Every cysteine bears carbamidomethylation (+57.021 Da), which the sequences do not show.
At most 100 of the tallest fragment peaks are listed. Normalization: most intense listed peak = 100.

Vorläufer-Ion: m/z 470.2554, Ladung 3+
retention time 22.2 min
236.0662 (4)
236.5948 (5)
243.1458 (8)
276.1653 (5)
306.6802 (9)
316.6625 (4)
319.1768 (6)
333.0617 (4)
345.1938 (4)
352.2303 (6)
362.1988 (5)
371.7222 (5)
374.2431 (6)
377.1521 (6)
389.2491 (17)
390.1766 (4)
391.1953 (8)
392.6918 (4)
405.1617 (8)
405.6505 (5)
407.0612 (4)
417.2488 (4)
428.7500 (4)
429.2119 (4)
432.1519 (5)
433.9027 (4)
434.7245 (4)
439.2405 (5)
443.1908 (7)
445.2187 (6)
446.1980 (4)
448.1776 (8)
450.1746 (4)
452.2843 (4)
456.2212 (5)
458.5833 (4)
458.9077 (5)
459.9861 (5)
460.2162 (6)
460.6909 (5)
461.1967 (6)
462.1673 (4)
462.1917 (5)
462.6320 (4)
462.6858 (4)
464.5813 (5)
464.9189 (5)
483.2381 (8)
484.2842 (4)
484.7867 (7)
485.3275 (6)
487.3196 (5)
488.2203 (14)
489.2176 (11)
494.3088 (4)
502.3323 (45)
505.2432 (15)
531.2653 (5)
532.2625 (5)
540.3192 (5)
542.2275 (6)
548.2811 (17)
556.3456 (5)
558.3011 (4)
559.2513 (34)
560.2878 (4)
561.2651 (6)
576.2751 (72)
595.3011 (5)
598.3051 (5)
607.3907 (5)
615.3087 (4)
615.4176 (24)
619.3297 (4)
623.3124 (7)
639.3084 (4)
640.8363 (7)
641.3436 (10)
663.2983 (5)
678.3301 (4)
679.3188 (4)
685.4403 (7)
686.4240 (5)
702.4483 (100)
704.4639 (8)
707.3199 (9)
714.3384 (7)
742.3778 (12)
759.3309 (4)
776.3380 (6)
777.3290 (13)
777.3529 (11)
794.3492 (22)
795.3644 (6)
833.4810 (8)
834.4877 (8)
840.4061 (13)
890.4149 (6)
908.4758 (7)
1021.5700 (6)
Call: KFDNAMSIINKK
Confidence: 0.99
Other candidates: none in contention
Formula: C62H105N17O18S; Theoretical neutral mass: 1407.7544 Da; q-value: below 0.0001; Measured neutral mass: 1407.744 Da; Stretches of unproven order: N10-K12
Matched peaks: 243.1458 internal NK | 276.1653 b2 | 389.2491 y3 | 391.1953 b3 | 417.2488 y7(2+) | 432.1519 internal DNAM | 445.2187 b8-H2O(2+) | 448.1776 internal FDNA | 464.5813 p-NH3(3+) | 464.9189 p-NH3(3+) 13C | 488.2203 b4-NH3 | 502.3323 y4 | 505.2432 b4 | 548.2811 a5 | 558.3011 y10-H2O(2+) | 559.2513 b5-NH3 | 576.2751 b5 | 615.4176 y5 | 623.3124 b11-NH3(2+) | 640.8363 y11(2+) | 641.3436 y11(2+) 13C | 679.3188 a6 | 702.4483 y6 | 707.3199 b6 | 776.3380 b7-H2O | 777.3290 b7-NH3 | 794.3492 b7 | 833.4810 y7 | 834.4877 y7 13C | 890.4149 b8-NH3

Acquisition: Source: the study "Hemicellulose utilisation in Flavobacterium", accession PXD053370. The sample derives from Flavobacterium sp. F52. Recorded for this sample: strain: DSM2064 (UW101); material: whole cells; medium: minimal A medium with xyloglucan. The digesting enzyme was trypsin. The peptides were measured on Orbitrap Fusion.